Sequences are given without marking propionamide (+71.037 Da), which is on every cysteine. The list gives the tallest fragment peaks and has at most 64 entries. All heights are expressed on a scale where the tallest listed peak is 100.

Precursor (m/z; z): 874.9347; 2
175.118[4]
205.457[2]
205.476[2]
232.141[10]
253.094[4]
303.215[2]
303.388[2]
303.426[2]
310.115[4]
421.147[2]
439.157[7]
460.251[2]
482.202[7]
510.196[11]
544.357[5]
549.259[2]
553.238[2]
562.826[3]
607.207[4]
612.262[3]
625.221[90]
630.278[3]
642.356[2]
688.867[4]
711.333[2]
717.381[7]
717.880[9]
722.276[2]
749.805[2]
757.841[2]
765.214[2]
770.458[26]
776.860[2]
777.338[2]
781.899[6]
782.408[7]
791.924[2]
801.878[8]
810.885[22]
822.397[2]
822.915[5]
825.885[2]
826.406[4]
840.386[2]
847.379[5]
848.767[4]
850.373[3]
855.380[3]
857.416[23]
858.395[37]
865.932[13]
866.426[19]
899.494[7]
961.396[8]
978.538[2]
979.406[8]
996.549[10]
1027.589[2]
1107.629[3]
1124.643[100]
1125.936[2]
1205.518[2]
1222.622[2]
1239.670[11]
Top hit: GEEGHDPKEPEQLRK (99%)
Modifications: none; Chemical formula: C73H117N23O27; Calculated mass: 1747.8489 Da; Mass error: +3.4 ppm; Backbone bonds with an ion: 11 of 14; Protein match: Heterogeneous nuclear ribonucleoprotein A3 (HNRNPA3, P51991); Observed mass: 1747.855 Da
Explained peaks:
1124.643 y9
625.221 b6
770.458 y6
866.426 precursor-NH3^2
865.932 precursor-H2O^2
510.196 b5
1239.670 y10
717.880 y12^2 isotope
979.406 b9
801.878 b14^2
961.396 b9-H2O
717.381 y12^2
899.494 y7
482.202 a5
439.157 int EGHD
782.408 y13^2 isotope
781.899 y13^2
544.357 y4
607.207 b6-H2O
310.115 int GHD
688.867 y11^2
253.094 int HD
1107.629 y9-NH3
562.826 y9^2
850.373 b8
303.215 y2
1205.518 b11
722.276 b7
1027.589 y8

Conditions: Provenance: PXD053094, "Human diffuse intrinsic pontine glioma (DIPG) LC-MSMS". The biological material was derived from Homo sapiens. Sample conditions: material: anti-Flag immunoprecipitate from whole-cell lysate; extract: Flag affinity pull-down, SDS-PAGE gel bands. The proteins underwent trypsin digestion. Acquisition: HCD on Q Exactive HF.